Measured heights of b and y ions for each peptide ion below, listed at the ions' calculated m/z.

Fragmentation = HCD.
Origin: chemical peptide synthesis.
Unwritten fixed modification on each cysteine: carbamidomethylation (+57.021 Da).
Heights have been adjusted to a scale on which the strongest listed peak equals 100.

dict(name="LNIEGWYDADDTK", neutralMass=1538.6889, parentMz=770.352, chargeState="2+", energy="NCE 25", peakList=[(147.11, 3, "y1"), (228.13, 96, "b2"), (248.16, 10, "y2"), (341.22, 24, "b3"), (363.19, 4, "y3"), (470.26, 16, "b4"), (478.21, 4, "y4"), (527.28, 2, "b5"), (549.25, 11, "y5"), (656.79, 13, "y11++"), (664.28, 15, "y6"), (713.36, 8, "b6"), (713.81, 2, "y12++"), (827.34, 51, "y7"), (1013.42, 21, "y8"), (1070.44, 100, "y9"), (1199.49, 71, "y10"), (1292.54, 3, "b11"), (1312.57, 50, "y11"), (1426.61, 4, "y12")])

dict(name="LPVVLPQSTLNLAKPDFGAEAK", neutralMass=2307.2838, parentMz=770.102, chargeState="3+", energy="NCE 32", peakList=[(147.11, 4, "y1"), (211.14, 27, "b2"), (218.15, 10, "y2"), (310.21, 23, "b3"), (347.19, 2, "y3"), (409.28, 41, "b4"), (418.23, 2, "y4"), (475.25, 4, "y5"), (522.36, 10, "b5"), (622.32, 14, "y6"), (687.37, 1, "y13++"), (737.90, 1, "y14++"), (781.41, 7, "y15++"), (834.40, 43, "y8"), (845.44, 4, "y16++"), (893.97, 100, "y17++"), (917.53, 1, "b17++"), (935.56, 1, "b9"), (950.51, 26, "y18++"), (962.49, 13, "y9"), (1000.05, 12, "y19++"), (1033.53, 14, "y10"), (1049.58, 6, "y20++"), (1098.11, 1, "y21++"), (1146.62, 5, "y11"), (1162.68, 2, "b11"), (1260.66, 7, "y12"), (1373.74, 3, "y13"), (1474.79, 2, "y14"), (1561.82, 4, "y15"), (1786.93, 2, "y17")])

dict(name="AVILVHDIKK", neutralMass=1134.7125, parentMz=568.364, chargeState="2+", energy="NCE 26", peakList=[(147.11, 23, "y1"), (171.11, 31, "b2"), (275.21, 8, "y2"), (284.20, 46, "b3"), (388.29, 15, "y3"), (397.28, 23, "b4"), (426.77, 15, "y7++"), (483.31, 100, "y8++"), (496.35, 8, "b5"), (503.32, 8, "y4"), (532.84, 15, "y9++"), (640.38, 46, "y5"), (739.45, 54, "y6"), (748.44, 23, "b7"), (852.53, 54, "y7"), (861.52, 23, "b8"), (965.61, 38, "y8"), (989.61, 15, "b9")])

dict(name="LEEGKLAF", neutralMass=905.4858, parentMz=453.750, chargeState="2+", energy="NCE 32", peakList=[(166.09, 52, "y1"), (237.12, 13, "y2"), (243.13, 100, "b2"), (478.30, 13, "y4"), (535.32, 30, "y5"), (557.29, 47, "b5"), (664.37, 54, "y6"), (670.38, 6, "b6"), (741.41, 8, "b7"), (793.41, 35, "y7")])

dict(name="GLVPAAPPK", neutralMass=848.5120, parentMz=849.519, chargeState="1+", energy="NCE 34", peakList=[(147.11, 3, "y1"), (171.11, 2, "b2"), (244.17, 18, "y2"), (270.18, 4, "b3"), (341.22, 100, "y3"), (367.23, 3, "b4"), (412.26, 10, "y4"), (438.27, 2, "b5"), (509.31, 8, "b6"), (580.35, 23, "y6"), (606.36, 1, "b7"), (679.41, 2, "y7")])

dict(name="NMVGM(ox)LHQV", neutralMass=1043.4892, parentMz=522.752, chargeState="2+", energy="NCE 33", peakList=[(118.09, 5, "y1"), (246.09, 69, "b2"), (246.14, 7, "y2"), (345.16, 28, "b3"), (383.20, 50, "y3"), (400.21, 2, "y7++"), (496.29, 15, "y4"), (643.32, 7, "y5"), (700.34, 100, "y6"), (799.41, 72, "y7"), (930.45, 2, "y8")])

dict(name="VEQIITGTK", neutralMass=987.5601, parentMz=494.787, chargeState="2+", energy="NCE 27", peakList=[(147.11, 36, "y1"), (229.12, 55, "b2"), (305.18, 9, "y3"), (357.18, 18, "b3"), (406.23, 36, "y4"), (519.31, 36, "y5"), (632.40, 36, "y6"), (760.46, 100, "y7"), (889.50, 36, "y8")])

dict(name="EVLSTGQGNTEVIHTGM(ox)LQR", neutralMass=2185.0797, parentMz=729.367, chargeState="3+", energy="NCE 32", peakList=[(175.12, 15, "y1"), (229.12, 100, "b2"), (303.18, 4, "y2"), (342.20, 11, "b3"), (416.26, 3, "y3"), (429.72, 14, "y7++"), (535.79, 4, "y9++"), (563.30, 3, "y4"), (600.31, 3, "y10++"), (620.32, 27, "y5"), (650.84, 12, "y11++"), (707.86, 5, "y12++"), (721.37, 48, "y6"), (736.37, 65, "y13++"), (800.40, 12, "y14++"), (828.91, 74, "y15++"), (858.43, 75, "y7"), (879.43, 39, "y16++"), (922.95, 57, "y17++"), (971.51, 48, "y8"), (979.49, 26, "y18++"), (1070.58, 19, "y9"), (1199.62, 12, "y10"), (1300.67, 10, "y11"), (1471.73, 5, "y13")])

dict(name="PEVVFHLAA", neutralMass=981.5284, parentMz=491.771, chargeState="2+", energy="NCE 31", peakList=[(161.09, 6, "y2"), (227.10, 50, "b2"), (274.18, 4, "y3"), (326.17, 21, "b3"), (355.19, 100, "b6++"), (411.24, 13, "y4"), (411.73, 39, "b7++"), (425.24, 8, "b4"), (447.25, 19, "b8++"), (558.30, 10, "y5"), (572.31, 22, "b5"), (657.37, 9, "y6"), (709.37, 30, "b6"), (756.44, 21, "y7"), (885.48, 14, "y8")])

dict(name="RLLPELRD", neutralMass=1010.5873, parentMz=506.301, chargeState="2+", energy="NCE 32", peakList=[(134.04, 3, "y1"), (270.19, 8, "b2"), (315.17, 3, "y5++"), (383.28, 27, "b3"), (403.23, 83, "y3"), (439.78, 44, "b7++"), (609.37, 100, "b5"), (629.33, 27, "y5"), (722.46, 20, "b6"), (742.41, 18, "y6"), (855.49, 24, "y7")])